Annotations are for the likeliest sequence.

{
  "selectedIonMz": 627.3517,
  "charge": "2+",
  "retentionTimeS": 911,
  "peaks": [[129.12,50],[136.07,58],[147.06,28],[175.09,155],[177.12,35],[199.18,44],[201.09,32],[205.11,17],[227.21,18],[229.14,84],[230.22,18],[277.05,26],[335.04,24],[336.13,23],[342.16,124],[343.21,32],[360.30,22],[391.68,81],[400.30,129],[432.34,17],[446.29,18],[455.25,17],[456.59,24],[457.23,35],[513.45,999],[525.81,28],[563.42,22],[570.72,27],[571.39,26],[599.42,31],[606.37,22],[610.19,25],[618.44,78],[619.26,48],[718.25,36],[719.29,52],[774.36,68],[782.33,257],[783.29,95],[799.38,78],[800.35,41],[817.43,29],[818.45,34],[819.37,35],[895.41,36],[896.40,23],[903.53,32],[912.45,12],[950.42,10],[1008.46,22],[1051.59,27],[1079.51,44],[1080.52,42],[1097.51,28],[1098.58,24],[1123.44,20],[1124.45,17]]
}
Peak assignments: 513.45 y8++, 782.33 y6-NH3, 175.09 y1, 400.30 y6++, 342.16 b3, 783.29 y6-NH3 isotope, 229.14 b2, 391.68 y6-H2O++ or y6-NH3++, 618.44 prec-H2O++, 799.38 y6, 1079.51 b9, 800.35 y6 isotope, 895.41 y7-NH3, 201.09 a2, 1051.59 a9, 896.40 y7-NH3 isotope, 1008.46 y8-NH3, 455.25 b4, 912.45 y7, 950.42 b8
Best match: IDIIPNRQER
Match probability: 99%
Modified residues: none
Theoretical neutral mass: 1252.6888 Da
Precursor error: +0.1 ppm
Bond coverage: 5 of 9
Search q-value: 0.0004

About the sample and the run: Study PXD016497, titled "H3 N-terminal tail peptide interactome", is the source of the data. The sample originates from Xenopus laevis. The sample: material: egg extract; extract: biotinylated H3.3 N-terminal tail peptide pull-down, streptavidin beads. The digesting enzyme was trypsin. These are HCD spectra acquired on Orbitrap Fusion. Fragment tolerance: 0.5 m/z.